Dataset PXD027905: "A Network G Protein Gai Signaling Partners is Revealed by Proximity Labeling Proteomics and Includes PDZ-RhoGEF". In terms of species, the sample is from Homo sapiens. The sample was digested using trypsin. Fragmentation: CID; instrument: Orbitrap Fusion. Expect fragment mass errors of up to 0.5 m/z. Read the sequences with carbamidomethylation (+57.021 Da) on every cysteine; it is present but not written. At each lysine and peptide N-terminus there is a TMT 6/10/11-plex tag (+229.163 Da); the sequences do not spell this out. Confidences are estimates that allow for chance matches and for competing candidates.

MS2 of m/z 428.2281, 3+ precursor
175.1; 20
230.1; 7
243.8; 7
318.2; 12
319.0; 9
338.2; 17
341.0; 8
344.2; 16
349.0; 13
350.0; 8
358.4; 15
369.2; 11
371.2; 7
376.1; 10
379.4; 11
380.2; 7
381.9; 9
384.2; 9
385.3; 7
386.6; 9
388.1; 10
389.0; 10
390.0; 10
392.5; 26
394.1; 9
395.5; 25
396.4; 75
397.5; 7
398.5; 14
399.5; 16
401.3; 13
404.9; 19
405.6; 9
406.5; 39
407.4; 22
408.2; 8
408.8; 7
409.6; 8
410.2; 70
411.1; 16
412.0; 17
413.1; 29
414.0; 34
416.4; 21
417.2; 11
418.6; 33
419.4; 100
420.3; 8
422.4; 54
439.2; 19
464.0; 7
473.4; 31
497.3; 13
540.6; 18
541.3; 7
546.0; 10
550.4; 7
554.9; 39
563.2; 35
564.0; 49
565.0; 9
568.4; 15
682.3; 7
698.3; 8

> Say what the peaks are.
y1 +R (175.1), y2 +Y (338.2), y3 +T (439.2), y4 +E (568.4), y5 +N (682.3), b4(2+) (358.4), b6(2+) +ET (473.4), b7(2+) +Y (554.9), b2-17 (497.3), b5-18(2+) (414.0), parent-18(3+) (422.4)

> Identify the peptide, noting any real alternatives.
* RQSNETYR [high]

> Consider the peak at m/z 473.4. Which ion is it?
mz=473.4; ion=b6(2+); description=the first 6 residues (RQSNET), charge 2+